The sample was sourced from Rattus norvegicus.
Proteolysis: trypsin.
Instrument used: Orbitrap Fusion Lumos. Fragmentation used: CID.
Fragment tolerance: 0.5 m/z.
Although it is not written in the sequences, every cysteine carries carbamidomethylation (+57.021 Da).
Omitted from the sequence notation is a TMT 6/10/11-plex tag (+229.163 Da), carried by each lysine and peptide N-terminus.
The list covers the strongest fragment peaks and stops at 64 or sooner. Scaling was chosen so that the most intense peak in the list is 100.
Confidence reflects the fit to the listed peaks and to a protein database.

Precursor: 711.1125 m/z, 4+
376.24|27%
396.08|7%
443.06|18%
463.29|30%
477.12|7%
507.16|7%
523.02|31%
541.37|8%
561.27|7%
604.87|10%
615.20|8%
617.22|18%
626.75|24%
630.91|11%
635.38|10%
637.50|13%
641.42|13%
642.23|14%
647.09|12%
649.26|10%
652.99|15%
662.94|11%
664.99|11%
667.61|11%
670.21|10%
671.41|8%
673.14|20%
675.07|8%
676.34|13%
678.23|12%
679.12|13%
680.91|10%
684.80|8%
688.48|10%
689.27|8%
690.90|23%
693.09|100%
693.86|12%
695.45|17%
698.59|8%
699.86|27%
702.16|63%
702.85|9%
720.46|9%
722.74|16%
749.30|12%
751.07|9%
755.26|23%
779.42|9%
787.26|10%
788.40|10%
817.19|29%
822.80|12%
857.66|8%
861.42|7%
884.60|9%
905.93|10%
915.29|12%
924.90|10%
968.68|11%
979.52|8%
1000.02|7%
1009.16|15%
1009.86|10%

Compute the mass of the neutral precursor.
First m/z − 1.00728, then × 4: 2840.421 Da.

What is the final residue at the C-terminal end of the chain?
Lysine, K.

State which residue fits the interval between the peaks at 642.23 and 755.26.
The difference is 113.03, which corresponds to leucine or isoleucine (L/I), residue mass 113.08.

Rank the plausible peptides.
VLVTIEEDDTVM(+15.99)EESVESQSK
Match confidence: 0.99

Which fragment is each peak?
376.24	y1
463.29	y2
678.23	y4
699.86	y10^2+
749.30	y11^2+
979.52	y15^2+
541.37	b3
642.23	b4
755.26	b5
507.16	b7^2+
924.90	b14^2+

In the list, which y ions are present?
y1, y2, y4, y10, y11 and y15.

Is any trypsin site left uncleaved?
Zero missed sites.

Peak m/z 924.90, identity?
For m/z 924.90, the assignment is b14^2+: the first 14 residues (VLVTIEEDDTVMEE), charge 2+.